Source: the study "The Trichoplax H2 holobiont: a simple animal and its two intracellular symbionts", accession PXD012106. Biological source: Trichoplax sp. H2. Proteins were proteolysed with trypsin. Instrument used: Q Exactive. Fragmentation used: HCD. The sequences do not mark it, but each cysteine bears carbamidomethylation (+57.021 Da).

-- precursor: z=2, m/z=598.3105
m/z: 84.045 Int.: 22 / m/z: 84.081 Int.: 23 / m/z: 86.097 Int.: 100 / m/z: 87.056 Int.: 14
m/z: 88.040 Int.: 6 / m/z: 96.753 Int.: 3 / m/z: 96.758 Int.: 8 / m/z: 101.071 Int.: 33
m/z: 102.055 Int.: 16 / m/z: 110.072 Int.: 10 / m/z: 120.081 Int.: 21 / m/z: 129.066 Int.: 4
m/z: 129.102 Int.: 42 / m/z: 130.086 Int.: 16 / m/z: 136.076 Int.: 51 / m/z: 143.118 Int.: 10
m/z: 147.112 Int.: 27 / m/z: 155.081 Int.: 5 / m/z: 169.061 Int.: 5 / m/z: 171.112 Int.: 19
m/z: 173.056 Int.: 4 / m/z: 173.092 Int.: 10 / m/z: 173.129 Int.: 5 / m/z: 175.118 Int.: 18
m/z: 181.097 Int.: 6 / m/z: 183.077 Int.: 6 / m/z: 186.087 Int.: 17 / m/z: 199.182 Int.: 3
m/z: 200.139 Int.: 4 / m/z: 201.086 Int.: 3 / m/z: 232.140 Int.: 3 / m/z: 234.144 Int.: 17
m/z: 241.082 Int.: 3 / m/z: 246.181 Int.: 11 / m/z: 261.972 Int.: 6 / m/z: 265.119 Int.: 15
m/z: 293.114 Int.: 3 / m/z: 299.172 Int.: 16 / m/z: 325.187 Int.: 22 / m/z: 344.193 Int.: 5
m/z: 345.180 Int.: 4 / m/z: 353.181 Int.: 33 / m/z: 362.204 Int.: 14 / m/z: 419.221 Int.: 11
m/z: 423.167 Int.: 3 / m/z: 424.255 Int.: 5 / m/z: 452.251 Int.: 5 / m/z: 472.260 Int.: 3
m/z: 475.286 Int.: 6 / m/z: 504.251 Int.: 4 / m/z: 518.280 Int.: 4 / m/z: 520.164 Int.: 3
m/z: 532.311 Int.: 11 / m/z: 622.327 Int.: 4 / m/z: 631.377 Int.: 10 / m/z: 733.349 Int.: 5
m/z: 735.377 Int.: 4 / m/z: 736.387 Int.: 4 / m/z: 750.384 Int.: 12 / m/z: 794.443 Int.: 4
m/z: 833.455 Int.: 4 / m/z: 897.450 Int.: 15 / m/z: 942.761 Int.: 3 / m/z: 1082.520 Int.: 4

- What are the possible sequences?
  1) IGQFQM(+15.99)IQSK, 99%

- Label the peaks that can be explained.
  84.045 imm. Q-NH3, 84.081 imm. K-NH3, 86.097 imm. L/I, 101.071 imm. Q, 120.081 imm. F, 129.102 y1-H2O, 130.086 y1-NH3, 143.118 a2, 147.112 y1, 171.112 b2, 234.144 y2, 299.172 b3, 344.193 y3-H2O, 345.180 y3-NH3, 362.204 y3, 423.167 internal FQM(+15.99), 475.286 y4, 504.251 y8-H2O++, 622.327 y5, 733.349 y6-NH3, 750.384 y6, 833.455 y7-CH4SO, 897.450 y7, 1082.520 y9

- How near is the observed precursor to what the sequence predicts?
  The error is -0.2 ppm, given a calculated m/z of 598.3106.